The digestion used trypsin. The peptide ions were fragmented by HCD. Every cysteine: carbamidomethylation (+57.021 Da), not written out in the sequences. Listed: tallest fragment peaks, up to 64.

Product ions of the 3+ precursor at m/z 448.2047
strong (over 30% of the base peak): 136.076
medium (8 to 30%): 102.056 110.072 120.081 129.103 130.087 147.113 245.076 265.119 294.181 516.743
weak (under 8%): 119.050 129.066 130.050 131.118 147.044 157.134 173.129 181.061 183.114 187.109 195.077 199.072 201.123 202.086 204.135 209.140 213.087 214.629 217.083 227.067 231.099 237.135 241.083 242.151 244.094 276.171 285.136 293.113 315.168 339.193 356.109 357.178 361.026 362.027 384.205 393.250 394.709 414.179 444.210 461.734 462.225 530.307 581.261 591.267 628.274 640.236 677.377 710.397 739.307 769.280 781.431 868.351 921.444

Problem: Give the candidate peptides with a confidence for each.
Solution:
- YEEDEFHVFK [0.99]

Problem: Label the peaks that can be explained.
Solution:
* 102.056 = Imm-E
* 110.072 = Imm-H
* 120.081 = Imm-F
* 129.103 = y1-H2O
* 130.087 = y1-NH3
* 136.076 = Imm-Y
* 147.113 = y1
* 209.140 = int(HV-CO)
* 217.083 = int(ED-CO)
* 227.067 = int(ED-H2O)
* 237.135 = int(HV)
* 245.076 = int(ED)
* 265.119 = a2
* 276.171 = y2-H2O
* 285.136 = int(FH)
* 293.113 = b2
* 294.181 = y2
* 339.193 = y5^2+
* 384.205 = int(FHV)
* 393.250 = y3
* 394.709 = y6-H2O^2+
* 414.179 = int(EFH)
* 516.743 = y8-H2O^2+
* 530.307 = y4
* 581.261 = y9-H2O^2+
* 677.377 = y5
* 921.444 = y7

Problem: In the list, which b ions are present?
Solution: b2.

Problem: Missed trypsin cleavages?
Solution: Missed cleavages: none.

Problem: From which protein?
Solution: Tesmin (TESMIN, Q9Y4I5), residues 41 to 50.